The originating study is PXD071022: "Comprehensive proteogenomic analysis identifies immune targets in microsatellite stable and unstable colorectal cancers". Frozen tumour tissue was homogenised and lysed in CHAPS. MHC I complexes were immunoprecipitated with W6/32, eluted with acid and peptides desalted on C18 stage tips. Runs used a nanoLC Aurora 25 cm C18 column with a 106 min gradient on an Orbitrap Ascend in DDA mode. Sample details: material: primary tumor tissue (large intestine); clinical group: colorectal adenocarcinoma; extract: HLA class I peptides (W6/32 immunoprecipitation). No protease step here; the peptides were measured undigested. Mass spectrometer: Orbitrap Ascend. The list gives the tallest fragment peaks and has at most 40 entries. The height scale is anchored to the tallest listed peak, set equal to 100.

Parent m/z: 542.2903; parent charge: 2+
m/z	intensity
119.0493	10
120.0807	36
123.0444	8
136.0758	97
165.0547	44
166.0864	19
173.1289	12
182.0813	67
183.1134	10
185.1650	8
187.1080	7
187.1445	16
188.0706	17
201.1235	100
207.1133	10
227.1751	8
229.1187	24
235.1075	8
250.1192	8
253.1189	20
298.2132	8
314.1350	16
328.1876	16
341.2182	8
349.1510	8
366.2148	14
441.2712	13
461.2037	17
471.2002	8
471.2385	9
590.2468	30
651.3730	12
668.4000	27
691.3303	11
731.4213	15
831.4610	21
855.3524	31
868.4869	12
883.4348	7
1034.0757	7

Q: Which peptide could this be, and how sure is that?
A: {"VEVLLNYAY": 0.99}

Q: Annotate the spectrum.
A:
136.0758,Y immonium
182.0813,y1
201.1235,a2
227.1751,LL internal
229.1187,b2
235.1075,y2-18
253.1189,y2
328.1876,b3
341.2182,LLN internal
349.1510,NYA internal
441.2712,b4
651.3730,b6-17
668.4000,b6
831.4610,b7

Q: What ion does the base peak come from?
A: m/z 201.1235 is labelled a2, which refers to the first 2 residues (VE), charge 1+, minus CO.

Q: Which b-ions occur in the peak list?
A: b2, b3, b4, b6 and b7.